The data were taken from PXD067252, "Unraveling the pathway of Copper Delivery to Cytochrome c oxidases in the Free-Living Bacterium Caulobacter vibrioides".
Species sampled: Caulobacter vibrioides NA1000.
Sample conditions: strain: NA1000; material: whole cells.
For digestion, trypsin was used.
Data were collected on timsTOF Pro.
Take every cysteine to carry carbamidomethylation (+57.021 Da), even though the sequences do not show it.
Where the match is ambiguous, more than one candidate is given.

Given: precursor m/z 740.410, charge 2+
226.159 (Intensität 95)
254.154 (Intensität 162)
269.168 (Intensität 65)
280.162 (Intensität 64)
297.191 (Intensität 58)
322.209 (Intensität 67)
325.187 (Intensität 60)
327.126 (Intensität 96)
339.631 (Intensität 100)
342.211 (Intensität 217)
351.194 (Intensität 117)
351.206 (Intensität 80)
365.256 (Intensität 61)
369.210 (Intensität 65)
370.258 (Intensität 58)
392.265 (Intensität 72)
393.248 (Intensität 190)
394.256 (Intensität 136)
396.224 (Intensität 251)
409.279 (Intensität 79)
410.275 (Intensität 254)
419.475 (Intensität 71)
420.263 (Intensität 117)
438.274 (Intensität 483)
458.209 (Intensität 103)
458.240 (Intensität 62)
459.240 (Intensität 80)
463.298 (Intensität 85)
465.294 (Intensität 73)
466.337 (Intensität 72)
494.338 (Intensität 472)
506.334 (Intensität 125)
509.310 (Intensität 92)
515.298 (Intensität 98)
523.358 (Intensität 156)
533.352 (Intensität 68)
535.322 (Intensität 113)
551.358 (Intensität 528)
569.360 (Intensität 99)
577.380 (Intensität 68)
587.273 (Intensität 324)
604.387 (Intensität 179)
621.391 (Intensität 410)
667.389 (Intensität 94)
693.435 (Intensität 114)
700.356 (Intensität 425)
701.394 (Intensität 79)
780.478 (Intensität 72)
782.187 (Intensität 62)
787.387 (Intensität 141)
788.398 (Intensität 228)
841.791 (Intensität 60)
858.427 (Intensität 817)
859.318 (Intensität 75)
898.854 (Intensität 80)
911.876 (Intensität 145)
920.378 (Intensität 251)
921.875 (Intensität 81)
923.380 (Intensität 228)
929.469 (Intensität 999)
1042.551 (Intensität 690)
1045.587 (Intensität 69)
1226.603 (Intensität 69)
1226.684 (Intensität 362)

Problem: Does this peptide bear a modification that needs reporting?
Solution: Negative.

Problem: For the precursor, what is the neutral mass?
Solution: Multiplying (m/z − 1.00728) by 2 gives a neutral mass of 1478.805 Da.

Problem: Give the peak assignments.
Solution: y4 = 458.240 | y5 = 587.273 | y6 = 700.356 | y7 = 787.387 | y8 = 858.427 | y9 = 929.469 | y10 = 1042.551 | y12 = 1226.684 | b3 = 254.154 | b4 = 325.187 | b5 = 438.274 | b6 = 551.358 | b8 = 693.435 | b5-H2O = 420.263 | b6-H2O = 533.352 | b7-H2O = 604.387 | a3 = 226.159 | a4 = 297.191 | a5 = 410.275 | a6 = 523.358 | int(PVALL) = 494.338

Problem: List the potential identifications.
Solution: GPVALLAASIEDAPR - confident, 99%

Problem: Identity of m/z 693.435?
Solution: Identity of m/z 693.435: b8 - the first 8 residues (GPVALLAA), charge 1+.

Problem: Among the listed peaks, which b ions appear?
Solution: b3, b4, b5, b6 and b8.

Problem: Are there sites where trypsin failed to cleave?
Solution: None.